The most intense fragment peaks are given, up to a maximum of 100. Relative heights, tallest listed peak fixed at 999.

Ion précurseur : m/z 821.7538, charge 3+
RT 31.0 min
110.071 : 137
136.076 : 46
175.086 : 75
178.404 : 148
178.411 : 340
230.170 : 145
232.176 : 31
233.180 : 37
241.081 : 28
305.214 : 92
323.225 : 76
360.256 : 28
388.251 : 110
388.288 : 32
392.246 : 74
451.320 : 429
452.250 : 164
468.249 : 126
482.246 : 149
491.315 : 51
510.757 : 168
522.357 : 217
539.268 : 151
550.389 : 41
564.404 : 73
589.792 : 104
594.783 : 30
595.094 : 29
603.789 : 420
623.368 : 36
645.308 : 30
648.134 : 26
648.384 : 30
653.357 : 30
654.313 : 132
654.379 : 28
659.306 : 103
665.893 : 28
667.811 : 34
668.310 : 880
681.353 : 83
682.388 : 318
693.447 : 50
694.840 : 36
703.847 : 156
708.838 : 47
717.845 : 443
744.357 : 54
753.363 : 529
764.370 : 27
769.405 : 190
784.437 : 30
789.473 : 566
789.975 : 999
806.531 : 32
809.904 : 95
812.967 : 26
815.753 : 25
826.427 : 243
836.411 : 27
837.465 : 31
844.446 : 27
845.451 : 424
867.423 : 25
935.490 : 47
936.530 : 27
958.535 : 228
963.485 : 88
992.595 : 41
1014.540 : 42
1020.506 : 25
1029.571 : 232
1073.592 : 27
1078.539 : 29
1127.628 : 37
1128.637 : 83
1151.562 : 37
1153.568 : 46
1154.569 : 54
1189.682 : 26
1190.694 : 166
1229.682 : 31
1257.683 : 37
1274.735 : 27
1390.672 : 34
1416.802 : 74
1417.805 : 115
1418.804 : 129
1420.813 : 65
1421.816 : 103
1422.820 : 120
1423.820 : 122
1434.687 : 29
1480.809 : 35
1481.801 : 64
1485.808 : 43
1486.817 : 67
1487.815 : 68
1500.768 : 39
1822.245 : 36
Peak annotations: 451.320 -> y1 +K(tmtpro) | 522.357 -> y2 +A | 682.388 -> y3 +C(cam) | 845.451 -> y4 +Y | 958.535 -> y5 +L | 1029.571 -> y6 +A | 1128.637 -> y7 +V | 1257.683 -> y8 +E | 1500.768 -> y11 +GGE | 392.246 -> b1 +(tmtpro)-S | 491.315 -> b2 +V | 654.379 -> b3 +Y | 769.405 -> b4 +D | 826.427 -> b5 +G | 963.485 -> b6 +H | 482.246 -> b6++ | 1020.506 -> b7 +G | 510.757 -> b7++ | 539.268 -> b8++ +G | 603.789 -> b9++ +E | 668.310 -> b10++ +E | 1434.687 -> b11 +V | 717.845 -> b11++ | 753.363 -> b12++ +A | 809.904 -> b13++ +L | 594.783 -> b9-H2O++ | 659.306 -> b10-H2O++ | 708.838 -> b11-H2O++ | 744.357 -> b12-H2O++ | 935.490 -> a6 | 815.753 -> precursor-H2O+++ | 110.071 -> immonium H | 136.076 -> immonium Y | 305.214 -> tag ion
Interpretation: (tmtpro)-SVYDGHGGEEVALYC(cam)AK(tmtpro)
Certainty: 99%
Competing matches: n/a
Modifications: a TMTpro tag on the N-terminus, carbamidomethylation on C15 and a TMTpro tag on K17
Calculated monoisotopic mass: 2462.2397 Da
Precursor error: -0.1 ppm
Cleavages seen: 16 of 16
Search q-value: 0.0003
Observed mass: 2462.240 Da

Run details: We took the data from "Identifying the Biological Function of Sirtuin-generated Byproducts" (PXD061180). Taxon: Homo sapiens. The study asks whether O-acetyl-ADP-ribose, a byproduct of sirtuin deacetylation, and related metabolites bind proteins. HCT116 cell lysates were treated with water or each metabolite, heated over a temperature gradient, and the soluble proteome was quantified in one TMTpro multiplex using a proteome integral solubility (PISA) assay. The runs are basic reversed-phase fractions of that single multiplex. The sample: strain: HCT116; material: cell lysate; extract: soluble fraction after 48-58 °C heat gradient; multiplexed treatments: water control, O-acetyl-ADP-ribose, ADP-ribose, nicotinamide, NAD, AMP (1 mM each). Digestion of the proteins employed trypsin. How were the spectra acquired? On Orbitrap Fusion Lumos, using HCD.